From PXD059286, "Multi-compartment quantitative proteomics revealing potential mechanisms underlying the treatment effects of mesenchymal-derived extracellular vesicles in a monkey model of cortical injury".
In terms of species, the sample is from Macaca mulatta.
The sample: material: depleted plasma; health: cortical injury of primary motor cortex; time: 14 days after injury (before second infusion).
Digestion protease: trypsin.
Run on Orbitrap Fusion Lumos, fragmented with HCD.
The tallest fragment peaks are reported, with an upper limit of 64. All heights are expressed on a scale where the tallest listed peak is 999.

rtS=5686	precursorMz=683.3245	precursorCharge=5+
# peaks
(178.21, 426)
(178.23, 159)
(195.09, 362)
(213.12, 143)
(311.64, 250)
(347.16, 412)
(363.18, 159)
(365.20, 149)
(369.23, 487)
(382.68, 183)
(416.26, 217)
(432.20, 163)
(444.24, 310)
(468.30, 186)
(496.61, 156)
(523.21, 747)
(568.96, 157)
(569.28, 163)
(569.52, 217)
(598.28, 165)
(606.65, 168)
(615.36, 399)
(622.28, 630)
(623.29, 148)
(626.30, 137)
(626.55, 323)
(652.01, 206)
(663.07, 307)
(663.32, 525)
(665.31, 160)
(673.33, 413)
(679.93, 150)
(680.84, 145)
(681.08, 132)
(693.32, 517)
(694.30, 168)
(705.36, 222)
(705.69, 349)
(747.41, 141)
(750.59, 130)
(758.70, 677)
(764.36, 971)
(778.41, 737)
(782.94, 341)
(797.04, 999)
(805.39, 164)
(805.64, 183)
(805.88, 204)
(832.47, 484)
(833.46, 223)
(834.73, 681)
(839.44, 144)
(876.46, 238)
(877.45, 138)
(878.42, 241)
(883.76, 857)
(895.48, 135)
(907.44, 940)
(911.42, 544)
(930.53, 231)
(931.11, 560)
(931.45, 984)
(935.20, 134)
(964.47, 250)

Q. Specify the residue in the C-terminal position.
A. Arginine, symbol R.

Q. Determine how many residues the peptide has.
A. 29 residues in total.

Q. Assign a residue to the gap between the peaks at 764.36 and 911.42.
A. The peaks are 147.06 apart, matching phenylalanine (F) with residue mass 147.07.

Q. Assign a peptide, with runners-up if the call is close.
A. HGPAC(cam)VAAFLDC(cam)C(cam)HLSETLTREAREDQLR 99%

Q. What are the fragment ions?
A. 195.09 is b2 | 311.64 is b6^2 | 347.16 is b7^2 | 363.18 is b4 | 382.68 is b8^2 | 416.26 is y3 | 444.24 is y7^2 | 496.61 is y12^3 | 523.21 is b5 | 622.28 is b6 | 652.01 is y16^3 | 679.93 is prec-NH3^5 | 693.32 is b7 | 705.36 is y17^3 | 705.69 is y17^3+i | 758.70 is y18^3 | 764.36 is b8 | 797.04 is y19^3 | 834.73 is y20^3 | 883.76 is y21^3 | 907.44 is y22^3 | 911.42 is b9

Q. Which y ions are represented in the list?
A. y3, y7, y12, y16, y17, y18, y19, y20, y21 and y22.

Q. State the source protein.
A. Complement C3 (LOC714514, A0A5F7ZKP5), residues 809 to 837.

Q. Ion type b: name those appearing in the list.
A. b2, b4, b5, b6, b7, b8 and b9.